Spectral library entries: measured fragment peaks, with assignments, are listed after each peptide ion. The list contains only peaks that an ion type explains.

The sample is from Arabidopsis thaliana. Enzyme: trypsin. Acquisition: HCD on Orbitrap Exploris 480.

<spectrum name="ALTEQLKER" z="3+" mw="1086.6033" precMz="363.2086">
<mz_values>157.131 452.241 673.387 545.331 175.116 203.100 432.251 392.712 328.688 304.159 328.194 802.432 231.095 656.374 185.127 500.275 359.151</mz_values>
<intensity_values>1000 696 682 575 534 512 416 330 289 278 272 237 237 184 148 99 93</intensity_values>
<label>"a2" "y7^2" "y5" "y4" "y1" "int. TE-CO" "y3" "y6-H2O^2" "y5-NH3^2" "y2" "y5-H2O^2" "y6" "int. TE" "y5-NH3" "b2" "y8-NH3^2" "int. TEQ"</label>
</spectrum>
Confidence in the match: 99%

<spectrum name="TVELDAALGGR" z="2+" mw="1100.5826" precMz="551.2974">
<mz_values>173.126 901.461 201.121 659.334 544.308 772.416 473.278 402.239 330.161 175.116 289.157 883.444 258.106 183.110 385.211</mz_values>
<intensity_values>1000 575 289 281 249 184 90 75 70 68 67 55 42 35 34</intensity_values>
<label>"a2" "y9" "b2" "y7" "y6" "y8" "y5" "y4" "b3" "y1" "y3" "y9-H2O" "int. DAA" "b2-H2O" "y4-NH3"</label>
</spectrum>
Confidence in the match: 99%

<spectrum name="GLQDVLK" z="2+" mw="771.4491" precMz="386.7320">
<mz_values>143.116 585.320 602.342 343.156 147.111 260.194 129.101 474.285 584.330 130.084 171.110 359.261 271.173</mz_values>
<intensity_values>1000 264 254 185 173 155 127 118 105 83 82 77 43</intensity_values>
<label>"a2" "y5-NH3" "y5" "int. QDV" "y1" "y2" "y1-H2O" "y4" "y5-H2O" "y1-NH3" "b2" "y3" "a3"</label>
</spectrum>
Confidence in the match: 99%